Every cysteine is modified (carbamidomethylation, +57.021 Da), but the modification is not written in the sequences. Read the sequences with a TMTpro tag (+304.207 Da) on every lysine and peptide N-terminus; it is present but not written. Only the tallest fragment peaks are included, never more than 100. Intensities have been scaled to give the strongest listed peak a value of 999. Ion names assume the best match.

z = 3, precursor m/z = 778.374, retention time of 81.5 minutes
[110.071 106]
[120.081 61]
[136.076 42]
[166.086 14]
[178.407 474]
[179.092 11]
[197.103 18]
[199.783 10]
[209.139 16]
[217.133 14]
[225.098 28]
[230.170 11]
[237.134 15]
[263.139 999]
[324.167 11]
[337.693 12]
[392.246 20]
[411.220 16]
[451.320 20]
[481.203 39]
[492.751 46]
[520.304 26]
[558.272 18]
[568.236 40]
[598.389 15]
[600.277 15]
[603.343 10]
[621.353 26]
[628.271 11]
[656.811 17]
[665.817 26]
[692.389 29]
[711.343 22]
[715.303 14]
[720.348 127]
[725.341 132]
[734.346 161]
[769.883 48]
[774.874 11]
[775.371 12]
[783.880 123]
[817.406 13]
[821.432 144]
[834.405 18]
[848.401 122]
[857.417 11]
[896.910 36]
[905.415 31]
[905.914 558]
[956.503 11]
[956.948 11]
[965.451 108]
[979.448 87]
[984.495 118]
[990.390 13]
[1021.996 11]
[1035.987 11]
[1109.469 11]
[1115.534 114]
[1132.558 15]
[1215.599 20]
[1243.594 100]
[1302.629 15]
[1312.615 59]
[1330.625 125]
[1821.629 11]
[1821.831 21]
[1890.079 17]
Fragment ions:
ion	m/z
y1 +F	166.086
y2 +P	263.139
b1 +S	392.246
b2 +Q	520.304
b3 +T	621.353
b4 +A	692.389
b5 +E	821.432
b6 +Y	984.495
b7 +M	1115.534
b8 +Q	1243.594
b9 +S	1330.625
b10++ +H	734.346
b11++ +V	783.880
b12++ +E	848.401
b13++ +D	905.914
b14++ +F	979.448
b15++ +L	1035.987
b3-H2O	603.343
b9-H2O	1312.615
b10-H2O++	725.341
b11-H2O++	774.874
b11-NH3++	775.371
b13-H2O++	896.910
a6	956.503
a8	1215.599
a9	1302.629
int SH-CO	197.103
int HV-CO	209.139
int SH	225.098
int HV	237.134
int SHV	324.167
int HVED	481.203
imm. H	110.071
imm. F	120.081
imm. Y	136.076
Peptide call: SQTAEYMQSHVEDFLPF, probability 99%
Molecular formula: C99[13C]7H154N22[15N]2O33S
Calculated mass: 2332.1006 Da
Matched intensity: 73%
Taxon: Homo sapiens
Neutral mass: 2332.100 Da
Peptide ends: one end was not made by the enzyme
Residues whose order the peaks leave open: none

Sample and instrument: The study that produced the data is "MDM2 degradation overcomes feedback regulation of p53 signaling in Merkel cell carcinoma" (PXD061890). The sample was obtained from Homo sapiens. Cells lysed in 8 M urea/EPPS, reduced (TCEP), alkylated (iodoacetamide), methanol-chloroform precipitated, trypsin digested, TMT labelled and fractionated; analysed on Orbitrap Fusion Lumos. Proteins were proteolysed with trypsin. Precursors were fragmented using HCD; instrument: Orbitrap Fusion Lumos.